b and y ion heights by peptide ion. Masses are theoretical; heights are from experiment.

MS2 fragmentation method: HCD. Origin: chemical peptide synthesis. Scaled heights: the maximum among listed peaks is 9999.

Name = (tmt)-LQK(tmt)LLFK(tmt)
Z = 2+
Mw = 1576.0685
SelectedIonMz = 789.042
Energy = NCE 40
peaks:
343.254	6298 b(1)+
376.276	9999 y(1)+
471.313	4799 b(2)+
523.344	7001 y(2)+
527.873	2099 b(5)++
553.889	1500 y(5)++
601.407	800 b(6)++
617.918	1999 y(6)++
636.428	4799 y(3)+
749.512	4199 y(4)+
828.571	8700 b(3)+
941.655	6899 b(4)+
1054.739	6298 b(5)+
1106.770	3100 y(5)+
1201.807	2400 b(6)+
1234.829	2099 y(6)+

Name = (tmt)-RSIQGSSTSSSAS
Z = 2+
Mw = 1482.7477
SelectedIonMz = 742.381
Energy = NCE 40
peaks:
106.050	1500 y(1)+
177.087	2099 y(2)+
429.753	2099 b(6)++
473.269	3100 b(7)++
523.793	7099 b(8)++
567.309	9999 b(9)++
610.825	6098 b(10)++
654.341	4499 b(11)++
689.860	1600 b(12)++
858.500	1700 b(6)+
1133.611	1700 b(9)+

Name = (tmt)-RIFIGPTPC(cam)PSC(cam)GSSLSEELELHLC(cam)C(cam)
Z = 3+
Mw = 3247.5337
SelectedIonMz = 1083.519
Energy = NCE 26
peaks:
339.079	1891 y(2)+
452.163	1081 y(3)+
507.819	946 b(7)++
589.222	3107 y(4)+
636.360	5267 b(9)++
702.306	2971 y(5)+
728.403	1081 b(11)++
759.508	946 b(4)+
808.418	2297 b(12)++
880.445	1486 b(14)++
923.961	1891 b(15)++
944.433	1621 y(7)+
980.503	4053 b(16)++
989.421	2566 y(17)++
1014.630	2566 b(7)+
1088.540	2836 b(18)++
1117.963	4594 y(19)++
1153.061	2566 b(19)++
1202.518	1216 y(9)+
1209.603	3107 b(20)++
1245.524	1081 y(22)++
1271.713	1216 b(9)+
1274.125	8238 b(21)++
1289.550	2432 y(10)+
1330.667	9999 b(22)++
1399.196	4594 b(23)++
1455.738	2566 b(24)++

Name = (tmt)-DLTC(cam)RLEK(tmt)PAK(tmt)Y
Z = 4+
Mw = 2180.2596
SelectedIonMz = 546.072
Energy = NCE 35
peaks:
182.081	600 y(1)+
345.197	7201 b(1)+
354.218	1999 y(4)++
438.234	5097 b(5)++
458.281	2700 b(2)+
488.310	1600 y(8)+++
492.287	3000 b(8)+++
494.776	400 b(6)++
524.638	400 b(9)+++
532.847	7299 y(5)++
539.339	2099 y(2)+
541.653	800 y(9)+++
548.317	900 b(10)+++
559.329	5800 b(3)+
575.336	900 y(10)+++
597.368	4599 y(6)++
610.376	1000 y(3)+
613.031	9999 y(11)+++
653.910	5800 y(7)++
707.429	6298 y(4)+
719.360	600 b(4)+
1117.587	200 b(7)+

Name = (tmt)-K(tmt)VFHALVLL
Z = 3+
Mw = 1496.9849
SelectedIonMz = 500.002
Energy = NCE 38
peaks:
132.102	300 y(1)+
245.186	700 y(2)+
343.752	200 b(2)++
417.286	2300 b(3)++
485.816	7299 b(4)++
521.334	9999 b(5)++
577.876	4599 b(6)++
587.428	100 b(1)+
627.410	800 b(7)++
833.565	100 b(3)+

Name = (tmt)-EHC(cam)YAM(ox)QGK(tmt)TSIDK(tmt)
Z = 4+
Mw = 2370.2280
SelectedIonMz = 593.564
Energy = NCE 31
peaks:
328.655	6786 b(3)++
359.213	714 b(1)+
376.276	2856 y(1)+
410.186	6069 b(4)++
445.606	357 y(8)+++
445.705	7856 b(5)++
491.303	3928 y(2)+
494.618	1071 y(9)+++
496.272	4284 b(2)+
518.297	357 y(10)+++
519.223	4643 b(6)++
527.264	1428 b(9)+++
560.946	1071 b(10)+++
572.652	1428 y(11)+++
583.252	1071 b(7)++
589.957	357 b(11)+++
603.877	9999 y(7)++
604.387	6786 y(3)+
611.763	357 b(8)++
625.995	714 y(12)+++
656.302	2142 b(3)+
667.906	9286 y(8)++
691.419	2142 y(4)+
741.424	6786 y(9)++
776.942	4643 y(10)++
792.466	2142 y(5)+
819.366	1428 b(4)+
858.474	1428 y(11)++
890.403	1786 b(5)+
1037.438	357 b(6)+

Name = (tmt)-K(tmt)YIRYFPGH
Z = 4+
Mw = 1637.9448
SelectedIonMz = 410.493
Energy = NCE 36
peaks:
156.077	9999 y(1)+
213.098	1500 y(2)+
294.218	1200 b(1)++
310.151	2199 y(3)+
340.564	3200 b(4)+++
375.749	2600 b(2)++
394.918	1500 b(5)+++
432.291	2099 b(3)++
443.941	2199 b(6)+++
476.292	2500 b(7)+++
495.299	5698 b(8)+++
510.342	400 b(4)++
591.874	500 b(5)++

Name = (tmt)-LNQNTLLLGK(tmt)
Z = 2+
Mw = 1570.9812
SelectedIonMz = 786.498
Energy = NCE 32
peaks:
343.254	5698 b(1)+
376.276	6801 y(1)+
433.297	9999 y(2)+
457.297	3401 b(2)+
546.381	7001 y(3)+
558.353	200 y(8)++
585.356	2500 b(3)+
659.465	5000 y(4)+
699.399	3100 b(4)+
800.446	3401 b(5)+
873.597	2300 y(6)+
913.530	4699 b(6)+
987.640	2199 y(7)+
1026.615	5097 b(7)+
1115.699	1000 y(8)+
1139.699	3501 b(8)+
1196.720	1100 b(9)+
1229.741	3100 y(9)+

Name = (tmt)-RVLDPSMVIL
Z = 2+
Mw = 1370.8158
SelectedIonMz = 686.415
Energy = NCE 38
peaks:
132.102	353 y(1)+
245.186	1765 y(2)+
344.254	235 y(3)+
386.271	353 b(1)+
405.755	235 b(5)++
449.271	3529 b(6)++
514.792	9999 b(7)++
564.326	7294 b(8)++
598.424	235 b(3)+
620.868	1176 b(9)++
659.380	235 y(6)+
713.451	7173 b(4)+
897.536	1411 b(6)+
1028.576	3294 b(7)+
1127.644	1647 b(8)+